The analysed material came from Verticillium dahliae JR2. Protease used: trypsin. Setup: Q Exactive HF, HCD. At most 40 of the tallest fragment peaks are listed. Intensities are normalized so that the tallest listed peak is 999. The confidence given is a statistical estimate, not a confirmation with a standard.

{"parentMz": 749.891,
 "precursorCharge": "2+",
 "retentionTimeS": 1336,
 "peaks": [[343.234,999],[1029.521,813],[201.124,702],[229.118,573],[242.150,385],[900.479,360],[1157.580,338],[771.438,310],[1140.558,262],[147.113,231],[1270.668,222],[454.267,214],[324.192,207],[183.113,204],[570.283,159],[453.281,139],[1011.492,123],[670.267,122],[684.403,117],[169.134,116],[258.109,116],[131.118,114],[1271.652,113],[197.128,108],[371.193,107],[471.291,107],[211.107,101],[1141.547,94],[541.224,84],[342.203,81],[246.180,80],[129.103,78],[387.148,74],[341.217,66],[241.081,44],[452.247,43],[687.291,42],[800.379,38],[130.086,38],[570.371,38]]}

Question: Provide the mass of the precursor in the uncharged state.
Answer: 1497.767 Da, where the mass equals 2 times (m/z − 1.00728).

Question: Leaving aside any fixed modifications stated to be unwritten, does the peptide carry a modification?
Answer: Modifications to report: none.

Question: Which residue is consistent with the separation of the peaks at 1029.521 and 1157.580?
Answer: Delta = 128.059; match: glutamine (Q) (residue mass 128.059).

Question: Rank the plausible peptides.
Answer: EVLQEESNVQPVK (99%)

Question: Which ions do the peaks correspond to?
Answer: 147.113 = y1 | 246.180 = y2 | 343.234 = y3 | 471.291 = y4 | 684.403 = y6 | 771.438 = y7 | 900.479 = y8 | 1029.521 = y9 | 1157.580 = y10 | 1270.668 = y11 | 229.118 = b2 | 342.203 = b3 | 129.103 = y1-H2O | 130.086 = y1-NH3 | 453.281 = y4-H2O | 454.267 = y4-NH3 | 1140.558 = y10-NH3 | 570.283 = y10-H2O²⁺ | 211.107 = b2-H2O | 324.192 = b3-H2O | 452.247 = b4-H2O | 201.124 = a2 | 169.134 = internal PV-CO | 197.128 = internal PV | 242.150 = internal LQ | 258.109 = internal QE | 341.217 = internal VLQ | 371.193 = internal LQE | 387.148 = internal QEE

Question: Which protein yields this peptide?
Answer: Serine/threonine-protein phosphatase (VDGE_00542, A0A444S8Y0), residues 56 to 68; it is shared, with other genes numbering 1.

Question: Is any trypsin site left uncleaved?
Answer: No site was missed.

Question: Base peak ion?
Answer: The ion observed at m/z 343.234 is y3. It represents the last 3 residues (PVK), charge 1+.

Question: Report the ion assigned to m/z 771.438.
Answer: mz=771.438; ion=y7; description=the last 7 residues (SNVQPVK), charge 1+